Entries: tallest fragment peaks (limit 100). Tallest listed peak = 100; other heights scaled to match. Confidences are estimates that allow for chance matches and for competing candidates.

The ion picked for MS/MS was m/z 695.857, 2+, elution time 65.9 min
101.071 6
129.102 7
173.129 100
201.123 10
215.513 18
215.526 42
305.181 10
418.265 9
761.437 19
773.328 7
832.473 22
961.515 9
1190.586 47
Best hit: TVDNEATLEISAK
How sure: very strong, 99%
Molecular formula: C58H99N15O24; Calculated mass: 1389.6987 Da; Backbone bonds with an ion: 6 of 12; Source protein: Delta-aminolevulinic acid dehydratase (hemB, B9L8M2); Observed mass: 1389.699 Da; Order taken from the database: T1-V2, D3-N4, T7-E9, S11-K13
Peaks accounted for: 129.10 [y_1-H2O] | 173.13 [a_2] | 201.12 [b_2] | 305.18 [y_3] | 418.27 [y_4] | 761.44 [y_7] | 832.47 [y_8] | 961.52 [y_9] | 1190.59 [y_11]

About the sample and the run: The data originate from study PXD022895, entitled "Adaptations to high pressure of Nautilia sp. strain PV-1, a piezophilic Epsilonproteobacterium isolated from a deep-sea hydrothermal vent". This one is from Nautilia sp. PV-1. Sample conditions: strain: PV-1; material: cells; genome: NZ_CP026530. The protease here was trypsin. The measurements were made on Q Exactive HF.